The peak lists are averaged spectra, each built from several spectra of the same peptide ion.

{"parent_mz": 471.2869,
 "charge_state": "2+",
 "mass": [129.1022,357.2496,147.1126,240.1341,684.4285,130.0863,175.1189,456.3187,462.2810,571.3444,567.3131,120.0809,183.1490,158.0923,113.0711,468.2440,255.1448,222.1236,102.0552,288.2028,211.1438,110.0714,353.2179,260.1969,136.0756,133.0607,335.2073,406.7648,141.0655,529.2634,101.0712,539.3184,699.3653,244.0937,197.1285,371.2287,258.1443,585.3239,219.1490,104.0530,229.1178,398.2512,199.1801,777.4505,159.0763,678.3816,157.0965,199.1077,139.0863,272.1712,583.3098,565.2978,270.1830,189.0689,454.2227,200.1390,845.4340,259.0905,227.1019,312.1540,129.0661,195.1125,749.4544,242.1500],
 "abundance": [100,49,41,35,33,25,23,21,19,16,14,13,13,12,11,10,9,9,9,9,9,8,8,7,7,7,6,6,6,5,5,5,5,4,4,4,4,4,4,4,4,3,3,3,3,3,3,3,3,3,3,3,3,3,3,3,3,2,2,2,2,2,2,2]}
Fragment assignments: 147.1126: y1 +K, 260.1969: y2 +I, 357.2496: y3 +P, 456.3187: y4 +V, 571.3444: y5 +D, 684.4285: y6 +L, 406.7648: y7(2+) +K, 258.1443: b2 +EK, 371.2287: b3 +L, 585.3239: b5 +DV, 129.1022: y1-H2O, 130.0863: y1-NH3, 398.2512: y7-NH3(2+), 240.1341: b2-H2O, 353.2179: b3-H2O, 468.2440: b4-H2O, 567.3131: b5-H2O, 777.4505: b7-H2O, 102.0552: a1, 462.2810: p-H2O(2+), 183.1490: int(PI-CO), 197.1285: int(VP), 211.1438: int(PI), 229.1178: int(LD), 312.1540: int(DVP)
First choice: EKLDVPIK
Chance of being right: 99%
Formula: C43H76N10O13
Monoisotopic mass: 940.5593 Da
Matched intensity: 68%
Backbone bonds with an ion: 7 of 7
From protein: Probable dimethyl sulfoxide reductase chain YnfF (ynfF, P77783)
Residues: 458-465
Residues whose order the peaks leave open: none

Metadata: In terms of species, the sample is from Escherichia coli. The method of fragmentation was HCD.